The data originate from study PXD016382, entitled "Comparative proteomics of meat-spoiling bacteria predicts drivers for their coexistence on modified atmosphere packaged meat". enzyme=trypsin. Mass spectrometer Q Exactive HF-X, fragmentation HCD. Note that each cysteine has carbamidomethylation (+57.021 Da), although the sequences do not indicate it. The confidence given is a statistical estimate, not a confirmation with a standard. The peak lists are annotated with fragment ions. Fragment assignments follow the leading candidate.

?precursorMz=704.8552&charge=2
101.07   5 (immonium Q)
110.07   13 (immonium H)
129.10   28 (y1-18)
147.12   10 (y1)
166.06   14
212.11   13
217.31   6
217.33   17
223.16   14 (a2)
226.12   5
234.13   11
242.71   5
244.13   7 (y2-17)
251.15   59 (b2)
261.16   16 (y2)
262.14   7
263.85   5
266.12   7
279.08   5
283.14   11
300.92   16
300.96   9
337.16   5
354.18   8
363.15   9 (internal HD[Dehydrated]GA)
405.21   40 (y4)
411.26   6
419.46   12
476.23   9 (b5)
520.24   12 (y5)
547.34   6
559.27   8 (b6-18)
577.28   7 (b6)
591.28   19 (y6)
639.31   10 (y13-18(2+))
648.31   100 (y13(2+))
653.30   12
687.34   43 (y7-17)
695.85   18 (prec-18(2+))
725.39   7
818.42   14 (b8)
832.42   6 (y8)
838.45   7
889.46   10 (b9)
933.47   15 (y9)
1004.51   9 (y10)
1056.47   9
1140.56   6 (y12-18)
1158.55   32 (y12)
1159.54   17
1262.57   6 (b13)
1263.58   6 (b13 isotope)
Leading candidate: LHD[Dehydrated]GATQLADGSNK
Est. probability: 85%
Modified residues: dehydration on D3
Molecular formula: C58H93N19O22
Calculated mass: 1407.6743 Da
Mass error: +15.3 ppm
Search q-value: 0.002